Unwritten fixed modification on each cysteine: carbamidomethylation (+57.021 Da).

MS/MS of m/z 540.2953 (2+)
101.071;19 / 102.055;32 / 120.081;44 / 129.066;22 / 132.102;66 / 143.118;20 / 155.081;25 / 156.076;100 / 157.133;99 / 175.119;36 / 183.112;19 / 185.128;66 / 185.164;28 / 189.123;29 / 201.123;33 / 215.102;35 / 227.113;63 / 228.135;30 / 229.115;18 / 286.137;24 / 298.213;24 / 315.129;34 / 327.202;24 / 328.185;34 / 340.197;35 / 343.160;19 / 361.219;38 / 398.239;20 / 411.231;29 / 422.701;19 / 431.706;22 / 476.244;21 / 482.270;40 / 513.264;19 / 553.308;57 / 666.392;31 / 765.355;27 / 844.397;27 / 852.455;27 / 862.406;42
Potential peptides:
#1 GAVDALAAALAH 99%
Modifications: none | Monoisotopic mass: 1078.5771 Da | Matched intensity: 37% | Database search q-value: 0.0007 | Species: Homo sapiens | Neutral mass: 1078.576 Da | Peptide ends: one end was not made by the enzyme
Peak labels: 156.076 = y1, 227.113 = y2, 340.197 = y3, 411.231 = y4, 482.270 = y5, 553.308 = y6, 666.392 = y7, 852.455 = y9, 129.066 = b2, 228.135 = b3, 343.160 = b4, 101.071 = a2, 286.137 = int AVD, 327.202 = int ALAA

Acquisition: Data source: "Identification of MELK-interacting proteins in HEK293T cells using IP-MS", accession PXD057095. The biological material was derived from Homo sapiens. Sample conditions: strain: HEK293T; material: cell lysate; extract: anti-FLAG immunoprecipitate, 3×FLAG peptide eluate; time: 48 h after transfection. The proteins underwent trypsin digestion. Fragmentation: HCD; instrument: Q Exactive HF.